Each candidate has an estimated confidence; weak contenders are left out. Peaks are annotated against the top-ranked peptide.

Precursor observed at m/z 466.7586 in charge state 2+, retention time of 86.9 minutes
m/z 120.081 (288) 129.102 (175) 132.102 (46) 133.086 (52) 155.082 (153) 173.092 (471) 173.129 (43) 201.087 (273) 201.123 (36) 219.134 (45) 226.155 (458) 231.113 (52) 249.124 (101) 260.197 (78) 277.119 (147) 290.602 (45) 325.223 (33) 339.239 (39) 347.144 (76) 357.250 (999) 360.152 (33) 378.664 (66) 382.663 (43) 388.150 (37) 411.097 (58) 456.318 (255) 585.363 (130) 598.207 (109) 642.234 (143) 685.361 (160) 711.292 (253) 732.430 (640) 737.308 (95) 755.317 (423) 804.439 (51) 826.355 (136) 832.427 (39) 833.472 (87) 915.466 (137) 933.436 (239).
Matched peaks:
132.102,y1+ +L
260.197,y2+ +K
357.250,y3+ +P
456.318,y4+ +V
585.363,y5+ +E
732.430,y6+ +F
201.087,b2+ +AE
339.239,y3-H2O+
173.092,a2+
226.155,internal-PK
249.124,internal-EF-CO
277.119,internal-EF
325.223,internal-VPK
120.081,immonium F
Hits: {"AEFEVPKL": "99%"}
Mods: none
Calculated mass: 931.5015 Da
Precursor mass error: +1.2 ppm
Share of listed intensity explained: 59%
Organism: Homo sapiens
Order not fixed by the main ion series: A1-E2

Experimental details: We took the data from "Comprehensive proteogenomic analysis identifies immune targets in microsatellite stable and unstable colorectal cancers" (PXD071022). The sample analysed here came from Homo sapiens. Sample details: material: primary tumor tissue (colon); clinical group: colorectal adenocarcinoma; extract: HLA class I peptides (W6/32 immunoprecipitation). No protease step here; the peptides were measured undigested. The data come from Orbitrap Ascend.